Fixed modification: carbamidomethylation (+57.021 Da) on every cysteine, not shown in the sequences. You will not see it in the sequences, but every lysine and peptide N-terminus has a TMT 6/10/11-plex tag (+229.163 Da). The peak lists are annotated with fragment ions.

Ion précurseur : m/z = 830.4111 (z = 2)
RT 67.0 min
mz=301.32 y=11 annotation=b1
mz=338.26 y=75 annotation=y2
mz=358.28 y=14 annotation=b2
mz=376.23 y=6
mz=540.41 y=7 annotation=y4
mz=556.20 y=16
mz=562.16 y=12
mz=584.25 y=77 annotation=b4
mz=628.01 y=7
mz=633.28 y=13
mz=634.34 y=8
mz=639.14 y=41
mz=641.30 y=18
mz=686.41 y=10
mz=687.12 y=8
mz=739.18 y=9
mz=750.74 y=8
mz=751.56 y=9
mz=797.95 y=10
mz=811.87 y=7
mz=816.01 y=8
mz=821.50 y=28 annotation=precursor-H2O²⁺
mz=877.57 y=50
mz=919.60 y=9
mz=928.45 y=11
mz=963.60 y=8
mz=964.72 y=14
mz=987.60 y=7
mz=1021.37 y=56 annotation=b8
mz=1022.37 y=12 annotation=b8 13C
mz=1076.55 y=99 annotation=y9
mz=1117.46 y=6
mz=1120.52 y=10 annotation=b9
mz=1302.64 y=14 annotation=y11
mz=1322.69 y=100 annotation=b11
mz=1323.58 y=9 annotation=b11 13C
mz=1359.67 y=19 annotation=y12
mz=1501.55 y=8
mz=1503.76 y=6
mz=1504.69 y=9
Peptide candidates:
1) AGPEPPQDVSDYR, 99%
PTMs: only the fixed ones; Calculated mass: 1658.8103 Da; Mass error: -1.6 ppm; Matched intensity: 62%; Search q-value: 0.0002; Order not shown by the fragments: P3-E4, P5-D8, S10-D11, Y12-R13

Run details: This one is from Paratrimastix pyriformis. Sample details: material: cells; tmt channels: differential centrifugation subcellular fractions (LOPIT). Enzyme: trypsin. Tandem mass spectra were obtained on Orbitrap Fusion by means of CID fragmentation. Low-resolution MS/MS; allow 0.5 m/z on fragment masses.